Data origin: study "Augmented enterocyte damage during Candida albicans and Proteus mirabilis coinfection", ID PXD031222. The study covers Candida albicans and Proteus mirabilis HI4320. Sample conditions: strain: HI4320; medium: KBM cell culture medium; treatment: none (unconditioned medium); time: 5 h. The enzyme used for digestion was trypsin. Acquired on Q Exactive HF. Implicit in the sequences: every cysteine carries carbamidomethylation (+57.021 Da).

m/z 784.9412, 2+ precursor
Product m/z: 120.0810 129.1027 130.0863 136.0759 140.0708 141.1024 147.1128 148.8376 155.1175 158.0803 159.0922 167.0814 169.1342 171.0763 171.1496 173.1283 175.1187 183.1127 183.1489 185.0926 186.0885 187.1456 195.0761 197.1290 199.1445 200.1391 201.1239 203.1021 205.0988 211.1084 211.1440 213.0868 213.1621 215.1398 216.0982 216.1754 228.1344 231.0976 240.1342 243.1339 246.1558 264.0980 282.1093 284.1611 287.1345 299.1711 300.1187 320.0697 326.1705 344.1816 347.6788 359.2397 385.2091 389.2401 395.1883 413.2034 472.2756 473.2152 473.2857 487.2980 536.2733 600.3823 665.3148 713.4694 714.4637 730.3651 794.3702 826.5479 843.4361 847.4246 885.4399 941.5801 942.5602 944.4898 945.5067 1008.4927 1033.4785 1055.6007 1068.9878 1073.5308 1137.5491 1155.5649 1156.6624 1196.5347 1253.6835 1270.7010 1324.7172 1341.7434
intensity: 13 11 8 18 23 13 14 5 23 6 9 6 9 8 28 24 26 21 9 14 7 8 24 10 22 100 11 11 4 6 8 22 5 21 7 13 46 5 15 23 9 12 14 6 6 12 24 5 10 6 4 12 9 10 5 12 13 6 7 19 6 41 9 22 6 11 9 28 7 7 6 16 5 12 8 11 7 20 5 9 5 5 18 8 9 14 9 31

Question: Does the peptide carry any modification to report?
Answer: No modification to report.

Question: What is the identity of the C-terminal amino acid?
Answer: Arginine, i.e. R.

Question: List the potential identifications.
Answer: NIANTNDLIIQLAR - 99%

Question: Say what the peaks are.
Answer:
175.12,y1
246.16,y2
359.24,y3
487.30,y4
600.38,y5
713.47,y6
826.55,y7
941.58,y8
1156.66,y10
1270.70,y11
1341.74,y12
228.13,b2
299.17,b3
1253.68,y11-NH3
1324.72,y12-NH3
211.11,b2-NH3
200.14,a2
287.13,internal ANT
Probable co-eluting peptide: ETSLETLEEM[Oxidation]LEK, charge 2, m/z 784.37; its peaks: y1 147.11, b2 231.10, y3 389.24, y4 536.27, y5 665.31, y8 1008.49